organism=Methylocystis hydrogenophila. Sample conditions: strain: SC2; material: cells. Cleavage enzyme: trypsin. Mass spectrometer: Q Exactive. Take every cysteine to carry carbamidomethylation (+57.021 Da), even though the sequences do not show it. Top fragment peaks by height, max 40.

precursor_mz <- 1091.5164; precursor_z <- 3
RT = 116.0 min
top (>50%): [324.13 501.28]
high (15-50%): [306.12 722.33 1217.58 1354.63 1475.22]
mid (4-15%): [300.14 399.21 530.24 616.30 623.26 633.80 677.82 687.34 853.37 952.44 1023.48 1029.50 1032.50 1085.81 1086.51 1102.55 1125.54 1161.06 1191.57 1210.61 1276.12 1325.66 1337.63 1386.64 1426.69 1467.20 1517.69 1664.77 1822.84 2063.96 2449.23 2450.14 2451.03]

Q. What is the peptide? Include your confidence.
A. DAHPMAVMVASVGALSAFYHDSTNIADPTQR
Certainty: 0.99

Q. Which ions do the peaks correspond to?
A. 501.28 -> y_4+, 616.30 -> y_5+ +D, 687.34 -> y_6+ +A, 1102.55 -> y_10+, 1217.58 -> y_11+ +D, 1354.63 -> y_12+ +H, 677.82 -> y_12++, 1517.69 -> y_13+ +Y, 1664.77 -> y_14+ +F, 1822.84 -> y_16+ +SA, 2063.96 -> y_19+ +GAL, 1032.50 -> y_19++, 1125.54 -> y_21++ +SV, 1161.06 -> y_22++ +A, 1210.61 -> y_23++ +V, 1276.12 -> y_24++ +M, 1325.66 -> y_25++ +V, 1426.69 -> y_27++ +MA, 1475.22 -> y_28++ +P, 1029.50 -> y_29+++ +H, 324.13 -> b_3+ +DAH, 623.26 -> b_6+ +PMA, 722.33 -> b_7+ +V, 853.37 -> b_8+ +M, 952.44 -> b_9+ +V, 1023.48 -> b_10+ +A, 633.80 -> b_13++ +SVG, 1337.63 -> b_14+ +A, 1386.64 -> b_27++, 306.12 -> b_3-H2O+, 1191.57 -> b_12-H2O+, 300.14 -> int(PMA), 399.21 -> int(PMAV), 530.24 -> int(PMAVM)